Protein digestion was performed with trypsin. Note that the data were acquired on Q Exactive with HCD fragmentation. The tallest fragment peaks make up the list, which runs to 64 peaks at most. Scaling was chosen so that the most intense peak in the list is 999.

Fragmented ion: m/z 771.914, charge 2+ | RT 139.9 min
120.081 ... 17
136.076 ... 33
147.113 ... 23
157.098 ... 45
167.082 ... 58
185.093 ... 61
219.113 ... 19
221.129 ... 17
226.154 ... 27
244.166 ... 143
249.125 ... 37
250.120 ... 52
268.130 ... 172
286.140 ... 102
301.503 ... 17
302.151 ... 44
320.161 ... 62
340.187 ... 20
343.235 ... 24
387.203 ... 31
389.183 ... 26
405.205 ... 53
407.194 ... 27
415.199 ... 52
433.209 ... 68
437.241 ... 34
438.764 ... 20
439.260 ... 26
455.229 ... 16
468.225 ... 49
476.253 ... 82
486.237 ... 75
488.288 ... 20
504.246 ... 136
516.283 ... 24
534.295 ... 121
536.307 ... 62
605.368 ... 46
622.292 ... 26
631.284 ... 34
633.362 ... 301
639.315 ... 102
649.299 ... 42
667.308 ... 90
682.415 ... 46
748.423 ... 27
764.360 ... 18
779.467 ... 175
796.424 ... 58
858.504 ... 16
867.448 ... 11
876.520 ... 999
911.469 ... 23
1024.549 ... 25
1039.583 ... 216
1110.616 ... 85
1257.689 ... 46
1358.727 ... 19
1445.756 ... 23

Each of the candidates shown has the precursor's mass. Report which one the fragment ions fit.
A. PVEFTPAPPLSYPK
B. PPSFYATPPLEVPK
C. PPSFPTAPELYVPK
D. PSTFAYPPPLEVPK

PSTFAYPPPLEVPK, choice D. Matches (b and y ions) = 3 for A, 7 for B, 5 for C and 18 for D.

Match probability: 99%
Explained peaks:
147.113,y1
244.166,y2
343.235,y3
682.415,y6
779.467,y7
876.520,y8
438.764,y8^2
1039.583,y9
1110.616,y10
1257.689,y11
1358.727,y12
1445.756,y13
185.093,b2
286.140,b3
433.209,b4
504.246,b5
667.308,b6
764.360,b7
226.154,y2-18
858.504,y8-18
167.082,b2-18
268.130,b3-18
415.199,b4-18
486.237,b5-18
649.299,b6-18
157.098,a2
476.253,a5
639.315,a6
219.113,FA internal
221.129,TF-28 internal
249.125,TF internal
302.151,TFA-18 internal
320.161,TFA internal
340.187,PLE internal
407.194,STFA internal
437.241,PPLE internal
455.229,YPPP internal
534.295,PPPLE internal
536.307,PPLEV internal
633.362,PPPLEV internal
120.081,Imm-F
136.076,Imm-Y